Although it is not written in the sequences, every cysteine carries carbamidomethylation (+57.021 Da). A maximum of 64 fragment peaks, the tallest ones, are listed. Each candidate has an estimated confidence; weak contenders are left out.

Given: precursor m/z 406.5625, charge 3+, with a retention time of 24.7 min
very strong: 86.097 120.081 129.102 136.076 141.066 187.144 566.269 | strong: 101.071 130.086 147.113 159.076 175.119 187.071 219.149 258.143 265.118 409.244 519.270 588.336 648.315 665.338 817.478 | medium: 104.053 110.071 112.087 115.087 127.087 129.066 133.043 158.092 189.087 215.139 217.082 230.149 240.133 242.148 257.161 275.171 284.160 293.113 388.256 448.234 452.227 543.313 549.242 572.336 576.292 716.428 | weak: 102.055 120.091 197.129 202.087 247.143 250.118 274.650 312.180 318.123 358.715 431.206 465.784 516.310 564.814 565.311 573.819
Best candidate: ADTITKAELQK
Confidence: 0.99
PTMs: none | Chemical formula: C52H92N14O19 | Precursor mass error: -0.5 ppm | Cleavages seen: 9 of 10 | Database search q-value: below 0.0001 | Protein: Septin (DPMN_159526, A0A9D4IMX2) | Species: Dreissena polymorpha | Precursor neutral mass: 1216.666 Da | Order not shown by the fragments: A7-E8
Annotated peaks: imm(L/I) = 86.10; imm(Q) = 101.07; imm(E) = 102.06; y1-H2O+ = 129.10; y1-NH3+ = 130.09; y1+ = 147.11; a2+ = 159.08; b2+ = 187.07; y2-H2O+ = 257.16; y2-NH3+ = 258.14; y2+ = 275.17; y6++ = 358.72; y3+ = 388.26; y7++ = 409.24; y8++ = 465.78; y9++ = 516.31; y10-H2O++ = 564.81; y10-NH3++ = 565.31; y10++ = 573.82; y5+ = 588.34; y6+ = 716.43; y7+ = 817.48

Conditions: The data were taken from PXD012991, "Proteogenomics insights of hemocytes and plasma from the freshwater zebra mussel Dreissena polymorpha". Organism(s): Dreissena polymorpha. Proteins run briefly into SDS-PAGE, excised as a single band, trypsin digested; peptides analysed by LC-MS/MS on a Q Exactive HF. The protease used was trypsin.